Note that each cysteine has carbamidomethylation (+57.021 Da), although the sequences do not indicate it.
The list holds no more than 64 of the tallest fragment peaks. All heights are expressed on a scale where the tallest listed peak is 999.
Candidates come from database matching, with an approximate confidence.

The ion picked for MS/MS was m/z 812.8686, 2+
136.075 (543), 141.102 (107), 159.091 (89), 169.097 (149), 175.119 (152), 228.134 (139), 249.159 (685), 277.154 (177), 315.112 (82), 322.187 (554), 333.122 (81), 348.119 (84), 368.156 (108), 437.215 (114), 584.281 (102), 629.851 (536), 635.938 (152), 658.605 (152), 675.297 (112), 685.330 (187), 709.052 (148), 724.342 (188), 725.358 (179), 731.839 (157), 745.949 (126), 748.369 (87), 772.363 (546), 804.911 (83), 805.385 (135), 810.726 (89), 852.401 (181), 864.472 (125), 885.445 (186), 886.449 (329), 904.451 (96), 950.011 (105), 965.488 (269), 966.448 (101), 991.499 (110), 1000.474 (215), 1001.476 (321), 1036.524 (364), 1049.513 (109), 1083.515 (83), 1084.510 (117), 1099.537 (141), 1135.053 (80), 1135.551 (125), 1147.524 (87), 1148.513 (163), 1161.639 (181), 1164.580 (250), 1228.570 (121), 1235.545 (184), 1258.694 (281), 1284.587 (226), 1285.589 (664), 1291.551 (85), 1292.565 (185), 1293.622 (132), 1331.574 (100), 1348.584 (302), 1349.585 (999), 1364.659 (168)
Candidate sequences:
  YLGGSM[Oxidation]DLSTFDFR (0.99)
PTMs: oxidation on M6
Molecular formula: C72H105N17O24S
Monoisotopic mass: 1623.7239 Da
Mass error: -0.8 ppm
Share of listed intensity explained: 32%
Bonds covered: 10 of 13
Protein match: Methyl-CpG-binding domain protein 3 (MBD3, O95983)
Organism: Homo sapiens
Precursor neutral mass: 1623.723 Da
Order taken from the database: Y1-L2, G4-M6
Annotation: 249.159 (a2); 322.187 (y2); 772.363 (y6); 136.075 (Y immonium); 1348.584 (y12); 1284.587 (y12-CH4SO); 1000.474 (y8); 685.330 (y5); 885.445 (y7); 277.154 (b2); 175.119 (y1); 228.134 (internal LGG); 437.215 (y3); 584.281 (y4); 1291.551 (y11); 1083.515 (y9-CH4SO)

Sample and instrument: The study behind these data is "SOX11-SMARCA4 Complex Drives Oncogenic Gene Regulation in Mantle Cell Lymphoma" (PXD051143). Organism(s): Homo sapiens. Experimental condition: strain: JVM2; material: nuclear protein extract; genotype: BioID2-SOX11 fusion; treatment: doxycycline 0.1 ug/mL and biotin 50 uM; time: 24 h; extract: streptavidin pull-down of biotinylated proteins. Digestion protease: trypsin. The measurements used Orbitrap Fusion Lumos as the mass spectrometer and HCD for fragmentation.